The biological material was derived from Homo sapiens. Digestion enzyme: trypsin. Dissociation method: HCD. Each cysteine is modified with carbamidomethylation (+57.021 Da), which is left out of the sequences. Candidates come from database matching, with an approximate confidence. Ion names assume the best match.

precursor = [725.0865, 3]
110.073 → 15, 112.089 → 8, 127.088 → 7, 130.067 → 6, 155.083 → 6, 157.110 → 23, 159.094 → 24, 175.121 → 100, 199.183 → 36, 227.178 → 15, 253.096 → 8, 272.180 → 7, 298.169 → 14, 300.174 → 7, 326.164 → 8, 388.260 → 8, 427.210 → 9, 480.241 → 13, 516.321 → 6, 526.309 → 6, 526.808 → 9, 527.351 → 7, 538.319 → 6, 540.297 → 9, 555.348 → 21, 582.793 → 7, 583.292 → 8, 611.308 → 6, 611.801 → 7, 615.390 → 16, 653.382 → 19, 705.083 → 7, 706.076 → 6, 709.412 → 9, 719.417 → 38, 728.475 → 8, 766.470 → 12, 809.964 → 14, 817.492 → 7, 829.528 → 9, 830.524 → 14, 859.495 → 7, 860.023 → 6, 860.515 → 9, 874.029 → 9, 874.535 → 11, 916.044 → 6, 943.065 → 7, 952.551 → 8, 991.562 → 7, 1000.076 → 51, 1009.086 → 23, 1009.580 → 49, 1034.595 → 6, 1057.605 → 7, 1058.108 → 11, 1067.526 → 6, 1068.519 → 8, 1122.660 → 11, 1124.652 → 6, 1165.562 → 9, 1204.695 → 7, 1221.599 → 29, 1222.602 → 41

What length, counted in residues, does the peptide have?
A total of 17 residues.

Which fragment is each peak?
mz,ion
175.12,y1
1000.08,b16++
1009.58,y8
719.42,p-NH3+++
199.18,int(IL-CO)
159.09,imm W
1009.09,y16++
157.11,y1-H2O
555.35,b4
653.38,y5
227.18,int(IL)
110.07,imm H
809.96,y13++
766.47,y6
874.54,b14++ iso1
1122.66,y9
540.30,y4
427.21,y3
874.03,b14++
253.10,int(HD)
326.16,b2-NH3
952.55,y7
112.09,imm R-NH3
1204.70,b10-NH3
817.49,b13++
527.35,a4
991.56,y8-H2O
300.17,int(WL)
859.50,y14++
272.18,int(WL-CO)
127.09,int(PG-CO)
526.31,b8++
155.08,int(PG)
1034.60,b8-NH3
916.04,y15++
538.32,b4-NH3

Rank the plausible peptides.
1) RWLVPGWRLGWILIHDR (0.99)